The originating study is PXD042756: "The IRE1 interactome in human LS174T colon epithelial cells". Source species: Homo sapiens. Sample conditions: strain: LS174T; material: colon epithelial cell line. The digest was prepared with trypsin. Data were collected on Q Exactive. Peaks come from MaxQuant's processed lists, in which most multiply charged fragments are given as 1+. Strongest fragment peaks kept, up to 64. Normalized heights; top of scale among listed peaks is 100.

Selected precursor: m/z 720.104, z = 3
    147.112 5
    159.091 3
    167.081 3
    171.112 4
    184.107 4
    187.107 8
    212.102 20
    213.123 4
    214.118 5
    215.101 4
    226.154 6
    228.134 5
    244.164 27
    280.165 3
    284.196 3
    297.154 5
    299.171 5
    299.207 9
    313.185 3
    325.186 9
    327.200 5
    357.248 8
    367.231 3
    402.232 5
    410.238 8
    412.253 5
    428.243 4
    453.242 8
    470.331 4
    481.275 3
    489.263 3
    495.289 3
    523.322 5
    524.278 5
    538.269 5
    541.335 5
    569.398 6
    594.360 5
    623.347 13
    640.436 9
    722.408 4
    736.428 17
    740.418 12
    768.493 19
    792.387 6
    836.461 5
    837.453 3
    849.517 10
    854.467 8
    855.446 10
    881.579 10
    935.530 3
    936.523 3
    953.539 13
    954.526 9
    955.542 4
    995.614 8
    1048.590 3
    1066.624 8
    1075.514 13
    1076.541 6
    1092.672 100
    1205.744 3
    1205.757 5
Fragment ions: 147.112 -> y_1; 171.112 -> b_2; 184.107 -> int PN-CO; 212.102 -> int PN; 214.118 -> int GGV; 226.154 -> y_2-H2O; 228.134 -> b_3; 244.164 -> y_2; 284.196 -> int AVL; 299.171 -> int QAV; 299.207 -> a_4; 313.185 -> int IAQ; 325.186 -> int LPN; 327.200 -> b_4; 357.248 -> y_3; 367.231 -> int GVLP; 410.238 -> b_5-H2O; 412.253 -> int IQAV; 428.243 -> b_5; 453.242 -> int PNIQ; 470.331 -> y_4; 523.322 -> b_6-H2O; 524.278 -> int PNIQA; 541.335 -> b_6; 569.398 -> y_5; 594.360 -> b_7-H2O; 623.347 -> int PNIQAV; 640.436 -> y_6; 722.408 -> b_8-H2O; 740.418 -> b_8; 768.493 -> y_7; 836.461 -> b_10-H2O; 854.467 -> b_10; 881.579 -> y_8; 935.530 -> b_11-H2O; 953.539 -> b_11; 995.614 -> y_9; 1066.624 -> b_12; 1092.672 -> y_10; 1205.757 -> y_11
Potential peptides:
1. LGGVTIAQGGVLPNIQAVLLPK: firm, 99%
Modified residues: none; Intensity explained: 75%; Cleavages seen: 18 of 21; Observed mass: 2157.290 Da